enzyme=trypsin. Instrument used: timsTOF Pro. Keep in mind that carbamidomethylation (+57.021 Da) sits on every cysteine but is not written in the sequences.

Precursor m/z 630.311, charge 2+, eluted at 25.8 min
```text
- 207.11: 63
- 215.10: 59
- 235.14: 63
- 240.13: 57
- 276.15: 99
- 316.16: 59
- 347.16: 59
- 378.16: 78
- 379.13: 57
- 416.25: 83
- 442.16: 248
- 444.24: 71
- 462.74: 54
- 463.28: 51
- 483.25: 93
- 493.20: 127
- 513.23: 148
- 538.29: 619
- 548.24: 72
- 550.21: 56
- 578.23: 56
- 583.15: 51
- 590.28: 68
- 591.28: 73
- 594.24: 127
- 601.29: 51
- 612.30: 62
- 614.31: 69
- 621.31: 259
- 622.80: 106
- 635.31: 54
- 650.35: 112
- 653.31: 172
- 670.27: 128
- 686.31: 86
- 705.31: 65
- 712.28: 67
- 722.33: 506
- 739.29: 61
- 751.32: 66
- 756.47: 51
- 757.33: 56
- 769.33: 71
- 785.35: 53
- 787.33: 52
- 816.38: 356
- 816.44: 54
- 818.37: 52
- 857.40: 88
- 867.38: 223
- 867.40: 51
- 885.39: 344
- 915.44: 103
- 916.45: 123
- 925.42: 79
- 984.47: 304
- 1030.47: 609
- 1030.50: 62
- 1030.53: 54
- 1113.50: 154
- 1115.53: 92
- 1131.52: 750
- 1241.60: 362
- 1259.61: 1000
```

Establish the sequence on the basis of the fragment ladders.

Precursor at m/z 630.311 and 2+, hence neutral mass 1258.607 Da.

y ladder (C-terminus first), start = water + proton (19.018):
y2 276.15: +257.13 = a gap, perhaps A + W, or E + K, or R + T
y4 538.29: +262.14 = a gap, perhaps V + Y
y5 653.31: +115.02 = D
y6 816.38: +163.07 = Y
y7 915.44: +99.06 = V
y8 1030.47: +115.03 = D
y9 1131.52: +101.05 = T
MH+ - last y ion: 128.09 = K

The b series is read from the N-terminus and starts from a proton (1.007):
b(n) 444.24: +443.23 = an unread stretch
b(n) 722.33: +278.09 = a gap, perhaps D + Y, or F + M, or M + M(+15.99)
b(n) 885.39: +163.06 = Y
b(n) 984.47: +99.08 = V
b(n) 1113.50: +129.03 = E
Last b ion to MH+ minus water: 128.10 = K

So the match is KTDVYDYVEK, and its mass works out to 1258.608 Da.

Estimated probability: 99%
Matched peaks: y2 +EK 276.15, y4 +YV 538.29, y5 +D 653.31, y6 +Y 816.38, y7 +V 915.44, y8 +D 1030.47, y9 +T 1131.52, b4 444.24, b6 +YD 722.33, b7 +Y 885.39, b8 +V 984.47, b9 +E 1113.50, b5-NH3 590.28, b6-NH3 705.31, b7-H2O 867.38, a7 857.40, p-H2O++ 621.31, p 1259.61, internal DV 215.10, internal DVY 378.16, internal YDY 442.16